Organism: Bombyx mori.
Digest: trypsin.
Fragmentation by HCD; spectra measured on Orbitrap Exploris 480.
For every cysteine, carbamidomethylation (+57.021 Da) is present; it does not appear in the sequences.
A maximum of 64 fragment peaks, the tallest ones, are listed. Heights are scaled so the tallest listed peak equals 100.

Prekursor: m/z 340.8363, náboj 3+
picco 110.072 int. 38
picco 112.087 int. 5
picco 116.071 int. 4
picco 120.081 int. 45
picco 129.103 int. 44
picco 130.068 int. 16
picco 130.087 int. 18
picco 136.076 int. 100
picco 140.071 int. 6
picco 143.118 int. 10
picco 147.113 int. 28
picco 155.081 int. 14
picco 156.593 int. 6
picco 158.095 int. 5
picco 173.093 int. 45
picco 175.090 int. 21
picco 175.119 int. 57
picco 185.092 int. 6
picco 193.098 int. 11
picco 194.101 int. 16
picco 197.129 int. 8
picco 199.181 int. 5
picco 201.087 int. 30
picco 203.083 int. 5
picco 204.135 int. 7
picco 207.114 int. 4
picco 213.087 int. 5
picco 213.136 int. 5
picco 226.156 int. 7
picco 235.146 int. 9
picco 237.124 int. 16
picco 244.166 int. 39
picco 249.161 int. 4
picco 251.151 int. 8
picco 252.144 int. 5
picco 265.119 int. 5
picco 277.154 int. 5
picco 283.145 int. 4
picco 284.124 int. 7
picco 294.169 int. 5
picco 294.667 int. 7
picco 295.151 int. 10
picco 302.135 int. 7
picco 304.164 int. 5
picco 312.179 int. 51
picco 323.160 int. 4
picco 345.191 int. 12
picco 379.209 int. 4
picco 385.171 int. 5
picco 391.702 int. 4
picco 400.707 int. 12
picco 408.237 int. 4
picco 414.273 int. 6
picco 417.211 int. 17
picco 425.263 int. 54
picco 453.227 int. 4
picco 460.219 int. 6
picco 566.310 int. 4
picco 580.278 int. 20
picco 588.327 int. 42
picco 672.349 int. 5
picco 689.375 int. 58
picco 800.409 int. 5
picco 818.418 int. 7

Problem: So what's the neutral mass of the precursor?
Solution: Take the m/z, subtract 1.00728, multiply what remains by 3, and you get 1019.487 Da.

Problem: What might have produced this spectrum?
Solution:
* MAETYLHR	confident

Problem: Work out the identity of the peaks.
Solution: {"110.072": "H immonium", "112.087": "R-NH3 immonium", "136.076": "Y immonium", "156.593": "y2²⁺", "158.095": "y1-NH3", "173.093": "internal-AE-CO", "175.090": "a2", "175.119": "y1", "201.087": "internal-AE", "203.083": "b2", "213.136": "y3²⁺", "237.124": "internal-TY-CO", "249.161": "internal-YL-CO", "251.151": "internal-LH", "265.119": "internal-TY", "277.154": "internal-YL", "284.124": "internal-AET-H2O", "294.169": "y2-H2O", "294.667": "y4²⁺", "295.151": "y2-NH3", "302.135": "internal-AET", "312.179": "y2", "345.191": "y5²⁺", "400.707": "y6-H2O²⁺", "408.237": "y3-NH3", "425.263": "y3", "588.327": "y4", "672.349": "y5-NH3", "689.375": "y5", "800.409": "y6-H2O", "818.418": "y6"}